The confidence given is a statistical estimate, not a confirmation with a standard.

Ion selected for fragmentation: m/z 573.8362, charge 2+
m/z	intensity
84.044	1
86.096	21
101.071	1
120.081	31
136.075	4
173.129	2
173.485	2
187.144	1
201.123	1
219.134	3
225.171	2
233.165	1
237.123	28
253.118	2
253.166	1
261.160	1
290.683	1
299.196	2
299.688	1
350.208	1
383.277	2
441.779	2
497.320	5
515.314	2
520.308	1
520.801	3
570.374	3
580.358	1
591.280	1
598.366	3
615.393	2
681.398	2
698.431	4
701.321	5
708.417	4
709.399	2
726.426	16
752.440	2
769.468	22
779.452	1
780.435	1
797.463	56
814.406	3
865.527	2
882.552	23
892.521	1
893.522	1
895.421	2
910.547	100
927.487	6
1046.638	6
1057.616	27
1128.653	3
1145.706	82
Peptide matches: {"RLINTQAIFA": "99%"}
Modified residues: none | Chemical formula: C52H87N15O14 | Intensity explained: 72% | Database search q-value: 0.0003 | Taxon: Homo sapiens | Observed mass: 1145.658 Da
What each peak is: {"910.547": "b8", "797.463": "b7", "120.081": "F immonium", "237.123": "y2", "1057.616": "b9", "882.552": "a8", "769.468": "a7", "86.096": "L/I immonium", "726.426": "b6", "497.320": "b4", "698.431": "a6", "708.417": "b6-H2O", "598.366": "b5", "520.801": "b9-NH3(2+)", "570.374": "a5", "383.277": "b3", "709.399": "b6-NH3", "84.044": "Q-NH3 immonium", "580.358": "b5-H2O", "101.071": "Q immonium", "299.688": "b5(2+)", "350.208": "y3", "520.308": "b9-H2O(2+)", "893.522": "b8-NH3", "253.166": "b2-NH3", "779.452": "b7-H2O", "233.165": "int. IF-CO", "261.160": "int. IF", "290.683": "b5-H2O(2+)", "780.435": "b7-NH3"}

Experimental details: Organism(s): Homo sapiens. Recorded for this sample: run type: fraction series; strain: SK-N-MC expressing HLA-A*02:01; material: cells; health: Ewing sarcoma; treatment: untreated; extract: HLA class I peptides (bb7.2 immunoprecipitation); fraction: 5. Prep note: protease digestion skipped. Instrument for these spectra: Orbitrap Fusion.